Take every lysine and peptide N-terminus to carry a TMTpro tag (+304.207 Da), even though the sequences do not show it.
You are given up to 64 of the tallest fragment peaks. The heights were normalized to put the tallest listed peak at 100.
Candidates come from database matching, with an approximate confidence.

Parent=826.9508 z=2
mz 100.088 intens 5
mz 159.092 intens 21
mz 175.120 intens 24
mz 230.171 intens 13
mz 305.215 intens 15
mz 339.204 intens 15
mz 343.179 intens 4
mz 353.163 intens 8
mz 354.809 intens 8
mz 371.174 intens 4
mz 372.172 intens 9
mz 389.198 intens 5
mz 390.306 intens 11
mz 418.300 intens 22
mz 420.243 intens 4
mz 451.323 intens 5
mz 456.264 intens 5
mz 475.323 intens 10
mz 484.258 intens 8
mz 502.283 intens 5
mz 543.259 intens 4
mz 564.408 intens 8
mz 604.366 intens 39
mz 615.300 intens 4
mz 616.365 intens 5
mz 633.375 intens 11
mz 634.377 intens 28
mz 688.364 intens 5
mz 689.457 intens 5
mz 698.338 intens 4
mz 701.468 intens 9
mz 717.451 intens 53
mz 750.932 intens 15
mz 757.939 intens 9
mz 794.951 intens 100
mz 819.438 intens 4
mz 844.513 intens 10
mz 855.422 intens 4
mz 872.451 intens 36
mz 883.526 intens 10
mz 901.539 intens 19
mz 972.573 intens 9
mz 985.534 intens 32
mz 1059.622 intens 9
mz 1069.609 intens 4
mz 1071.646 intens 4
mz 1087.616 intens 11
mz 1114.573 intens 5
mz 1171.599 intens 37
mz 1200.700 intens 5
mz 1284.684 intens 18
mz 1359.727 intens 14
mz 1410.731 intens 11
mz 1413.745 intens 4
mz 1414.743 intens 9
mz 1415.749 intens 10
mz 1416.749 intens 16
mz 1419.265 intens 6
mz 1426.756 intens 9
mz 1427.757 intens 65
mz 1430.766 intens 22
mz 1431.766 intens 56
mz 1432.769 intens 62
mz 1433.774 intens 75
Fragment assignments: Imm-W = 159.092 | y1 = 175.120 | tag ion = 305.215 | int. PSW-H2O = 353.163 | int. PSW = 371.174 | y3-CH4SO = 389.198 | a1 = 390.306 | b1 = 418.300 | b2 = 475.323 | int. LPSW = 484.258 | y4-CH4SO = 502.283 | b3 = 604.366 | int. PSWIM = 615.300 | y5-CH4SO = 688.364 | a4 = 689.457 | b4 = 717.451 | precursor-CH4SO^2+ = 794.951 | y7-CH4SO = 872.451 | b6-H2O = 883.526 | b6 = 901.539 | y8-CH4SO = 985.534 | a7 = 1059.622 | b7-H2O = 1069.609 | b7 = 1087.616 | y9-CH4SO = 1114.573 | y10-CH4SO = 1171.599 | b8 = 1200.700
Likeliest peptide: LGELPSWIMM(+15.99)R (low); LGELPSWIM(+15.99)MR (low)
From protein: ATP synthase F(0) complex subunit f, mitochondrial (Atp5mf, P56135)
Protein's organism: Mus musculus
Precursor neutral mass: 1651.887 Da

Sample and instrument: Source species: Mus musculus. Recorded for this sample: run type: fraction series; material: white adipose tissue; fraction: basic pH reverse phase fraction 12. Digestion was done with trypsin. The spectra come from Q Exactive HF, and fragmentation was by HCD.